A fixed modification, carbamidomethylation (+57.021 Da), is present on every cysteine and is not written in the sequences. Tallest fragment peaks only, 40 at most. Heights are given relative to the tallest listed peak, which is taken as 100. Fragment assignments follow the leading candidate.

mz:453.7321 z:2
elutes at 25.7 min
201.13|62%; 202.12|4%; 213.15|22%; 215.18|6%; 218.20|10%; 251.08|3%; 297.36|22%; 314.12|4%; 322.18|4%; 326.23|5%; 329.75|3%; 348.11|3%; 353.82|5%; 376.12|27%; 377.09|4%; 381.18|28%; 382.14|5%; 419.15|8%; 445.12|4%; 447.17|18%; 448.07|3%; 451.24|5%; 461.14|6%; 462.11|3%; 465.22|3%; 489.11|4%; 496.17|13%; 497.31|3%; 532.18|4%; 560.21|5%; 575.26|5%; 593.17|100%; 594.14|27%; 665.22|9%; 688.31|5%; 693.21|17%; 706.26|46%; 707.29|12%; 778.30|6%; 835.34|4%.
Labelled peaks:
y2 218.20
y3 381.18
y4 496.17
y5 593.17
y5^2 297.36
y6 706.26
y6^2 353.82
y7 835.34
b2 201.13
b3 314.12
y5-H2O 575.26
y6-H2O 688.31
y3 iso1 382.14
y4 iso1 497.31
y5 iso1 594.14
y6 iso1 707.29
ID: AELPDYAK - confident, 99%
Modifications: none
Matched intensity: 66%
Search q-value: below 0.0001
Species: Bacillus subtilis
Measured neutral mass: 905.450 Da
Order taken from the database: A7-K8

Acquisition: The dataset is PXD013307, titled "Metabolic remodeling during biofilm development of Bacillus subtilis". This one is from Bacillus subtilis subsp. subtilis NCIB 3610 = ATCC 6051 = DSM 10. The protease here was trypsin. Fragment ions were generated by HCD. MS2 resolution: low (0.5 m/z tolerance).